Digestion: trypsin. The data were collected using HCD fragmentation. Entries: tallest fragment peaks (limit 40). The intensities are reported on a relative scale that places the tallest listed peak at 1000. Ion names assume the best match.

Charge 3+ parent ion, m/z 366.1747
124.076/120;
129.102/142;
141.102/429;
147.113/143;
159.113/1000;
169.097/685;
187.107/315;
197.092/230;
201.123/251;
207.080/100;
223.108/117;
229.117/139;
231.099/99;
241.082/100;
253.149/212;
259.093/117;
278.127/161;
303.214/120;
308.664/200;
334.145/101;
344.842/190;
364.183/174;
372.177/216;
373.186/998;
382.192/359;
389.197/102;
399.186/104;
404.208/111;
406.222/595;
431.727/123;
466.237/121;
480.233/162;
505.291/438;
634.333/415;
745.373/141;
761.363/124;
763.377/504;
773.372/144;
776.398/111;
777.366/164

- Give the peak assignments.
  147.113 -> y1, 303.214 -> y2, 406.222 -> y3, 505.291 -> y4, 253.149 -> y4^2+, 634.333 -> y5, 763.377 -> y6, 382.192 -> y6^2+, 431.727 -> y7^2+, 334.145 -> b3, 129.102 -> y1-H2O, 389.197 -> y3-NH3, 308.664 -> y5-H2O^2+, 745.373 -> y6-H2O, 373.186 -> y6-H2O^2+, 466.237 -> y8-H2O^2+, 399.186 -> b4-CH4SO, 207.080 -> a2, 344.842 -> parent-CH4SO^3+, 159.113 -> internal SV-CO, 169.097 -> internal SV-H2O, 187.107 -> internal SV, 201.123 -> internal VE-CO, 229.117 -> internal VE, 231.099 -> internal EE-CO, 241.082 -> internal EE-H2O, 259.093 -> internal EE

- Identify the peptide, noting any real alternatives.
  M(ox)SVEEVCRK, 0.99

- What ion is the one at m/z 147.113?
  The peak at m/z 147.113 comes from y1, that is, the last residue (K), charge 1+.

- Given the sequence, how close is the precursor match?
  The computed m/z is 366.1757; the error is therefore -2.7 ppm.

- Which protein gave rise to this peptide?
  Sodium/potassium-transporting ATPase subunit alpha-3 (ATP1A3, P13637, Homo sapiens), residues 36 to 44; it is shared, with other genes numbering 1.

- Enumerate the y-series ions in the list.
  y1, y2, y3, y4, y5, y6 and y7.